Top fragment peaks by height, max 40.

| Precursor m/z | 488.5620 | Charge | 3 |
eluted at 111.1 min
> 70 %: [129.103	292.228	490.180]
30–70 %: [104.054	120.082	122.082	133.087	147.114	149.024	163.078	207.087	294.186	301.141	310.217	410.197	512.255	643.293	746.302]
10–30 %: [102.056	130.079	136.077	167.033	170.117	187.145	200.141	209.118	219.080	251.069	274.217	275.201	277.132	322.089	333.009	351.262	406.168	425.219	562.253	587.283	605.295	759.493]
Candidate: AKFEELCMSMFK (0.99)
Chemical formula: C65H102N14O18S3
Bond coverage: 8 of 11
Fragment annotation:
immonium E	102.056
immonium M	104.054
immonium F	120.082
y1-H2O	129.103
y1	147.114
b2	200.141
y2	294.186
internal CMS	322.089
y3	425.219
y4	512.255
b5-H2O	587.283
b5	605.295
y5	643.293
y6	746.302

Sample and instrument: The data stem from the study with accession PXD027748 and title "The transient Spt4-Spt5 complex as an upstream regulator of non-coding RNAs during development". The sample originates from Paramecium tetraurelia. Experimental condition: material: whole-cell extract; time: beginning of sexual cycle (meiosis); medium: WGP medium, then starved; extract: anti-FLAG immunoprecipitate. Digestion: trypsin. Spectra from Q Exactive.